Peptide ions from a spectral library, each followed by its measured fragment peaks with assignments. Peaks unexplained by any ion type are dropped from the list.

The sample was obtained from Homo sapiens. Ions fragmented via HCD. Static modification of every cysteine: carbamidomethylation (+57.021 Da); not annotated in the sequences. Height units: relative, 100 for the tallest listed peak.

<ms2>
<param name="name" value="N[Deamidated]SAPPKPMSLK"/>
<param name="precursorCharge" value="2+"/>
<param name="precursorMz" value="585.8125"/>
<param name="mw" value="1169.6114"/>
<mz>129.103 130.086 141.102 147.113 169.097 175.072 185.056 203.067 226.156 256.093 260.197 274.104 323.208 347.229 371.156 400.739 440.261 449.265 484.784 528.300 551.303 575.323 576.806 577.308 638.337 654.367 703.421 800.470 879.509 893.423 897.523 911.435 968.559 1024.522</mz>
<rel_int>9 6 4 11 2 5 20 11 4 23 3 4 11 3 2 10 5 100 10 5 2 21 4 6 5 3 4 35 3 1 49 2 3 2</rel_int>
<assignment>"y1-H2O" "y1-NH3" "internal AP-CO" "y1" "internal AP" "a2" "b2-H2O" "b2" "internal PK" "b3-H2O" "y2" "b3" "internal PPK" "y3" "b4" "y7++" "y8-H2O++" "y8++" "y9++" "y10++" "internal PPKPM" "y5" "parent-H2O++" "parent-H2O++ iso1" "internal PPKPMS" "internal PKPMSL" "y6" "y7" "y8-H2O" "b9-H2O" "y8" "b9" "y9" "b10"</assignment>
</ms2>
ID confidence: very high